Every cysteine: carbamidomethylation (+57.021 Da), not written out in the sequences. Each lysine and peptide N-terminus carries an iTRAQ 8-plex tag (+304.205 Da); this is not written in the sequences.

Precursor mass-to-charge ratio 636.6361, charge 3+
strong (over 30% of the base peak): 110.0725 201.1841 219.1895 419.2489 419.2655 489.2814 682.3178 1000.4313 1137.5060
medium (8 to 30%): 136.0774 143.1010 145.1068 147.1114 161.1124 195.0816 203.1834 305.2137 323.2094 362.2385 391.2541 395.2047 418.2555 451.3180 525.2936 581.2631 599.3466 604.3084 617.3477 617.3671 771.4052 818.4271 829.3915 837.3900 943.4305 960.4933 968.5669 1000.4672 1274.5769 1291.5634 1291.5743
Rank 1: NPTPGHGNFTGEGRY, probability 99%
Modifications: only the fixed ones | Monoisotopic mass: 1906.9229 Da | Intensity explained: 47% | Bonds covered: 9 of 14 | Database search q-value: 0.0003 | Species: Arachis hypogaea | Observed mass: 1906.886 Da
Ions assigned: 110.0725 is H immonium, 419.2489 is b1, 1000.4313 is y9, 1137.5060 is y10, 682.3178 is y6, 136.0774 is Y immonium, 395.2047 is y3, 1291.5743 is y12, 305.2137 is intact tag, 599.3466 is b3-H2O, 943.4305 is y8, 617.3477 is b3, 581.2631 is y5, 391.2541 is a1, 829.3915 is y7, 1274.5769 is y12-NH3

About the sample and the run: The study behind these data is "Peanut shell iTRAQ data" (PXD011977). Origin (species): Arachis hypogaea. Conditions of this sample: run type: fraction series; material: shell; extract: high-pH reversed-phase peptide fraction; itraq channels: mixed treatment conditions. The digesting enzyme was trypsin. Mass spectrometer used: TripleTOF 5600.